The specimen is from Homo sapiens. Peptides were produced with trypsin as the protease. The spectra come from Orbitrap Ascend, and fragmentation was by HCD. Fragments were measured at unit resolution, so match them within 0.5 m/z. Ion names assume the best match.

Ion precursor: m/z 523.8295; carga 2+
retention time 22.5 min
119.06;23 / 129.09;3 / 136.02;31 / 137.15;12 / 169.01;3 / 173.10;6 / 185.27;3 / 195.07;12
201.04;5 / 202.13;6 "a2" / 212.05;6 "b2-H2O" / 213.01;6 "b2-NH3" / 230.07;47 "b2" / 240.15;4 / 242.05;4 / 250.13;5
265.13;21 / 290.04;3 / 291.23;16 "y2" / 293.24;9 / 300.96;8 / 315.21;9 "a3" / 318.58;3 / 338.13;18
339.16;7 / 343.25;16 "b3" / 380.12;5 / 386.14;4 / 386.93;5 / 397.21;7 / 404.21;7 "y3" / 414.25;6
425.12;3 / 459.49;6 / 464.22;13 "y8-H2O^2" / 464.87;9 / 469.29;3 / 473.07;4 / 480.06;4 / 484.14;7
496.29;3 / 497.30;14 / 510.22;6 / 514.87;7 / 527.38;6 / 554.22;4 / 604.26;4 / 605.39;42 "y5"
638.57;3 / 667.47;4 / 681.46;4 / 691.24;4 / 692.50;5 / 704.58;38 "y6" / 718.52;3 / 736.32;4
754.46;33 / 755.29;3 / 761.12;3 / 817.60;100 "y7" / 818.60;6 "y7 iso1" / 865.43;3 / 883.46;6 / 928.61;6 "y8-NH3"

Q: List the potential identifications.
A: {"TQLVSNLK(+8)K(+8)": "99%"}

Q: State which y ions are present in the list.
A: y2, y3, y5, y6 and y7.

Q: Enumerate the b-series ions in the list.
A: b2 and b3.